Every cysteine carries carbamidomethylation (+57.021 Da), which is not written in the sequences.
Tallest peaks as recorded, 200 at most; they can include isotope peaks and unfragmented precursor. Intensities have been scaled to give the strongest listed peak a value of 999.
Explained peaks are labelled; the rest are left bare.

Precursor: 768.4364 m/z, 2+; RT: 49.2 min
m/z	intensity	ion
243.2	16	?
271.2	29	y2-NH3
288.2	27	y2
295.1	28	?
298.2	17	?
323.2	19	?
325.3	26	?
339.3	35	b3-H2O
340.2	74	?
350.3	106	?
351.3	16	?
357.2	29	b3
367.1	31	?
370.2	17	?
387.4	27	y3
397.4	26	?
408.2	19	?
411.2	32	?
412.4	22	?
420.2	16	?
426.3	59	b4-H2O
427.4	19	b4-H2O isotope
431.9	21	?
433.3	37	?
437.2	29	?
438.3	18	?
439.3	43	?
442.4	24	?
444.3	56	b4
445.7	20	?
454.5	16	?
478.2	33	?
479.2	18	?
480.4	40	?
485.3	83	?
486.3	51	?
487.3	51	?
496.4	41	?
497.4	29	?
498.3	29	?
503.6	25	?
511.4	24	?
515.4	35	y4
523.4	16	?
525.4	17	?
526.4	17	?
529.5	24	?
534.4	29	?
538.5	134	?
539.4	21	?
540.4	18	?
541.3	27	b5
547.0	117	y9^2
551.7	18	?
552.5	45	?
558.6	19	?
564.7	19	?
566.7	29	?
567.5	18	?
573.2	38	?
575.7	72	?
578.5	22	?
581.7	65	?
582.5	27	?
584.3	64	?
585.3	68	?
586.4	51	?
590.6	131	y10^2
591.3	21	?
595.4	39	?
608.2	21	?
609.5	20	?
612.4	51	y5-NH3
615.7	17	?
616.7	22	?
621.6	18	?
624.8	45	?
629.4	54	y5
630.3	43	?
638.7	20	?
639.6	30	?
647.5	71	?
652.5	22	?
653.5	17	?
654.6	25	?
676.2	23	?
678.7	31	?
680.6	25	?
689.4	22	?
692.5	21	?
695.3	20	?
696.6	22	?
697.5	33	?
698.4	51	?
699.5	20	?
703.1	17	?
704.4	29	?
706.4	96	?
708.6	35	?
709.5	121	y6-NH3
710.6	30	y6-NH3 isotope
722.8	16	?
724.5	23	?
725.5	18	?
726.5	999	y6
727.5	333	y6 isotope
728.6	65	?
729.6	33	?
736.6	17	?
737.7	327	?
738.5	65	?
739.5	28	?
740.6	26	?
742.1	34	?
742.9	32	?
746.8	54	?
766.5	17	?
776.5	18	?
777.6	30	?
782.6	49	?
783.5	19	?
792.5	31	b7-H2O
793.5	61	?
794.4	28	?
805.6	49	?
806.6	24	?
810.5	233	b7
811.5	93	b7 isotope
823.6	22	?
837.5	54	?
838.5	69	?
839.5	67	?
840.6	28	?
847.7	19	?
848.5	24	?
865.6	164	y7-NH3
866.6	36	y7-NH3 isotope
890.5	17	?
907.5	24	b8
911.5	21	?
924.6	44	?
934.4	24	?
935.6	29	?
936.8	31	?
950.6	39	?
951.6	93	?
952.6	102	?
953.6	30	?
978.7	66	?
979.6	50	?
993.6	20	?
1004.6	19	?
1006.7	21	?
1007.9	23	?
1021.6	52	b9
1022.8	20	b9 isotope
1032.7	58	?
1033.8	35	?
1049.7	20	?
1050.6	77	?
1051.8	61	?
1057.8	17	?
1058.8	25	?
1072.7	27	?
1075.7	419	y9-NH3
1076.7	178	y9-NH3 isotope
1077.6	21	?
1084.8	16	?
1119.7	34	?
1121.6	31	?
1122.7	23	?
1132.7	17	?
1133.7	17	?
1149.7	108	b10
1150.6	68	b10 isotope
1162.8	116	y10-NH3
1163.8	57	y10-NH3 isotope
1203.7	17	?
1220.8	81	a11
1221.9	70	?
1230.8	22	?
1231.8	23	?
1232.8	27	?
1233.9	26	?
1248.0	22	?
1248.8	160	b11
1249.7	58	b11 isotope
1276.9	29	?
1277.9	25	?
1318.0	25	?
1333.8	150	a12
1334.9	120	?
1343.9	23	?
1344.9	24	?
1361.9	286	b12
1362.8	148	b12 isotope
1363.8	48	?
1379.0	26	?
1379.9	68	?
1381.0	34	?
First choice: [+27.9949]-TINSPLRPNQVIR (leaning, 80%); else T[+27.9949]INSPLRPNQVIR (doubtful, 5%)
The fragments leave the site open.
Precursor neutral mass: 1534.858 Da

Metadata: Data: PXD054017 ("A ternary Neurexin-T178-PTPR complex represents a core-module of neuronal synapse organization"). The study covers Mus musculus and Rattus norvegicus. Proteins were proteolysed with trypsin. Fragments were measured at unit resolution, so match them within 0.5 m/z.